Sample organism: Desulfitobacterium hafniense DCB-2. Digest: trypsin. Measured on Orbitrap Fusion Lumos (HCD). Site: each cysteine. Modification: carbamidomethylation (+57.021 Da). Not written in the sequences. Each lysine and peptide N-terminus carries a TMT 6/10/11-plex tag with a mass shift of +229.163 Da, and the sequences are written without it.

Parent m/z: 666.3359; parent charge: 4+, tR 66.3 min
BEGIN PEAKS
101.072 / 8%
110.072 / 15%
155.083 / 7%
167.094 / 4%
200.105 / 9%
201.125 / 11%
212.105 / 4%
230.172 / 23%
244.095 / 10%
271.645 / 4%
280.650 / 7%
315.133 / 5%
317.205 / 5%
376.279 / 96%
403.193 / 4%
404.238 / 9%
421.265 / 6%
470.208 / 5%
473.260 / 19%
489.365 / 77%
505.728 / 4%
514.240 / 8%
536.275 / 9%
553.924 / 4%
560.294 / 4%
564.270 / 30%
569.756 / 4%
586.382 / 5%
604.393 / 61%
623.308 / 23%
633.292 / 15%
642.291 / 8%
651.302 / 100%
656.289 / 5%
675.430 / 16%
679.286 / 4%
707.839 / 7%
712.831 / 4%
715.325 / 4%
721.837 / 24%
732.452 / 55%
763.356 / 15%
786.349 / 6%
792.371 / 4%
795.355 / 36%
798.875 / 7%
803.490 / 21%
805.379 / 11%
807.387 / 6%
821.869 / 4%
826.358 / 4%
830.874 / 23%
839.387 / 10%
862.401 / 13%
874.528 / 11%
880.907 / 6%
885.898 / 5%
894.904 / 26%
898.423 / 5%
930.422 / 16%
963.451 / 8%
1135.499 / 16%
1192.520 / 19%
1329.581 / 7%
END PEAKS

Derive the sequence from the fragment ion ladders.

The precursor has m/z 666.3359 and charge 4+, which gives a neutral mass of 2661.314 Da.

The y-ion series, read from the C-terminus, with a start of 19.018 (water plus a proton):
y1 376.279: +357.261 = K(+229.16)
y2 489.365: +113.086 = L/I
y3 604.393: +115.028 = D
y4 675.430: +71.037 = A
y5 732.452: +57.022 = G
y6 803.490: +71.038 = A
y7 874.528: +71.038 = A
Delta mass, final y ion to intact peptide (MH+): 1787.79 = a gap (residues unknown)

With a proton (1.007) as the starting point, the b ladder from the N-terminus reads:
b1 317.205: +316.198 = S with the terminal +229.16
b2 404.238: +87.033 = S
b3 564.270: +160.032 = C(+57.02)
b4 651.302: +87.032 = S
b6 805.379: +154.077 = maybe G + P; order not shown
b7 862.401: +57.022 = G
b8 963.451: +101.050 = T
b10 1135.499: +172.048 = maybe D + G; order not shown
b11 1192.520: +57.021 = G
b12 1329.581: +137.061 = H

Between the cleavages of b 1329.581 and y 874.528, by the precursor mass: 459.22 = a gap (residues unknown)

These singly charged ions give only part of the sequence: SSCS<154.077>GT<172.048>GH<459.22>AAGADLK. Leu and Ile weigh the same, so both are written L.

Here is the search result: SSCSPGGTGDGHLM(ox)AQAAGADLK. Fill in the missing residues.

154.077 = PG (calculated 154.074)
172.048 = GD (calculated 172.048)
459.22 = LM(ox)AQ (calculated 459.215)
The whole peptide comes to 2661.289 Da, against 2661.314 measured.

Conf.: near certain, 99%
Peaks accounted for: Imm-Q (101.072), Imm-H (110.072), internal-PG (155.083), internal-AQ (200.105), internal-PGG (212.105), intact tag (230.172), internal-GAD (244.095), internal-AGAD (315.133), b1 (317.205), y1 (376.279), b2 (404.238), y2 (489.365), a3 (536.275), b3 (564.270), y3-H2O (586.382), y3 (604.393), a4 (623.308), b4-H2O (633.292), b4 (651.302), b12-H2O²⁺ (656.289), y4 (675.430), b13-H2O²⁺ (712.831), b13²⁺ (721.837), y5 (732.452), b14-H2O²⁺ (786.349), b14²⁺ (795.355), y6 (803.490), b6 (805.379), b15-H2O²⁺ (821.869), b15²⁺ (830.874), b7 (862.401), y7 (874.528), b16-H2O²⁺ (885.898), b16²⁺ (894.904), b17²⁺ (930.422), b8 (963.451), b10 (1135.499), b11 (1192.520), b12 (1329.581)